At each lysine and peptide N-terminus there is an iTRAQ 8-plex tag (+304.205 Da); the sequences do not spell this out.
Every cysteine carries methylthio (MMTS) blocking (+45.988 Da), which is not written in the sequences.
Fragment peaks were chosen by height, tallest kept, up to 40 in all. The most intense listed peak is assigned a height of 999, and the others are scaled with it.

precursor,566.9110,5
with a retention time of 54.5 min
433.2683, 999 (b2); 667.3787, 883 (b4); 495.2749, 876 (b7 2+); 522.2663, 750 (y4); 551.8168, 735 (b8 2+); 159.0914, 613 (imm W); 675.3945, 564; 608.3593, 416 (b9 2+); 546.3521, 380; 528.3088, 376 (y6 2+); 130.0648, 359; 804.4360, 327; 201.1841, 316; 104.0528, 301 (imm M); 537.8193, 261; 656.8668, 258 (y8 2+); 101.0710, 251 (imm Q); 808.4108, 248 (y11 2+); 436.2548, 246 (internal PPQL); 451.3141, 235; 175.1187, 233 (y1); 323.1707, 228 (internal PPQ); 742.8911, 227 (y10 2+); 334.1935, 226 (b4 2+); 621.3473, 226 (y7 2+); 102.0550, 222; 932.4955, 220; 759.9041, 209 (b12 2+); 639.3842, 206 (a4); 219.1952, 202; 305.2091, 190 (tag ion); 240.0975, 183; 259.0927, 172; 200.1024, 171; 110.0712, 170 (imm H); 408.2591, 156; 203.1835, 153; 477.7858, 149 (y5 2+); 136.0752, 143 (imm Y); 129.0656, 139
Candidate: GAPHPPQLLMGDAWTKPYSR
Confidence: secure, 99%
Modified residues: only the fixed ones
Calculated monoisotopic mass: 2829.5210 Da
Precursor mass error: -0.8 ppm
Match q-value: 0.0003
Residues whose order the peaks leave open: G1-A2, P3-H4, P5-Q7, G11-D12, P17-S19

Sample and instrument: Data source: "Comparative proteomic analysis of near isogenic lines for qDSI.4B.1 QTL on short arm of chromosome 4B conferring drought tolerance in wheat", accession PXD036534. The sample under study is from Triticum aestivum. Recorded for this sample: strain: near-isogenic line pair qDSI.4B.1-8; material: flag leaf; time: 7 days after anthesis; fraction: 8. The digestion used trypsin. Run on Q Exactive HF.